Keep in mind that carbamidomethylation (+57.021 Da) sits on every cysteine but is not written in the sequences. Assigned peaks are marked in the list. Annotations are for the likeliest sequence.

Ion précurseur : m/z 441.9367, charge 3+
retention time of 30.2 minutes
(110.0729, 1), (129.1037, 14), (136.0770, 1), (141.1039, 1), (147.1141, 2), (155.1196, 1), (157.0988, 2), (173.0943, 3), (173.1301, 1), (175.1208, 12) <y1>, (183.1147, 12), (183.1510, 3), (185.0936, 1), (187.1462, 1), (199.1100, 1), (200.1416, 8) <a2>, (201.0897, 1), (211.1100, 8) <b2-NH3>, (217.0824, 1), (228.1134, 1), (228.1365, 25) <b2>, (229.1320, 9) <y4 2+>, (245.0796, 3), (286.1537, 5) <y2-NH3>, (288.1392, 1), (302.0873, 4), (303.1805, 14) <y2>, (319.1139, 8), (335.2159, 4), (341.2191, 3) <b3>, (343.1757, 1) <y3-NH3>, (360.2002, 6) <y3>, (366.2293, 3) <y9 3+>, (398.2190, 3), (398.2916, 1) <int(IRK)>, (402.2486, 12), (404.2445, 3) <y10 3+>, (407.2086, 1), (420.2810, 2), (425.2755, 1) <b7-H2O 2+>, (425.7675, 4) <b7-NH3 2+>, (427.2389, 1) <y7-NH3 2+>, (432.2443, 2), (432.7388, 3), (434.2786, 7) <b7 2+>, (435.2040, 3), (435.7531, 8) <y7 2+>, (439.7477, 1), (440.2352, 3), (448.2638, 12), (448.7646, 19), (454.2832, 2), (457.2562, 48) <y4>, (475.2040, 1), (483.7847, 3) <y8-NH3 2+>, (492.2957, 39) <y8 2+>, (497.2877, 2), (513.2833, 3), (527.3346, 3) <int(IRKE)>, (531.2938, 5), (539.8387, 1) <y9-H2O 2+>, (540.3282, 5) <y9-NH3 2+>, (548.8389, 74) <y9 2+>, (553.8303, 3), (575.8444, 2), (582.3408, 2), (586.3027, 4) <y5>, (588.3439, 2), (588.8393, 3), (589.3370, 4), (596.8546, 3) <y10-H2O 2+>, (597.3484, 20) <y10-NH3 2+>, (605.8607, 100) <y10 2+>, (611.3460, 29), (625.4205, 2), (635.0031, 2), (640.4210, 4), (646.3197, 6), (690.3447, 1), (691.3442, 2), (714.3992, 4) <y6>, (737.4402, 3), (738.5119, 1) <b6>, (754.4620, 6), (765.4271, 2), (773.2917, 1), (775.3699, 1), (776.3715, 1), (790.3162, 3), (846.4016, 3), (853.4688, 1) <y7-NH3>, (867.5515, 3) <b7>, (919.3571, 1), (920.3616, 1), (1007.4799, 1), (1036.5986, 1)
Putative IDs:
- LNIIRKEPGQR, probability 99%
Modifications: none
Precursor mass error: +7.5 ppm
Matched intensity: 65%
Bonds covered: 10 of 10
Stretches of unproven order: none

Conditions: The sample was obtained from Homo sapiens. Proteins were subjected to digestion with trypsin. Method used for fragmentation: HCD.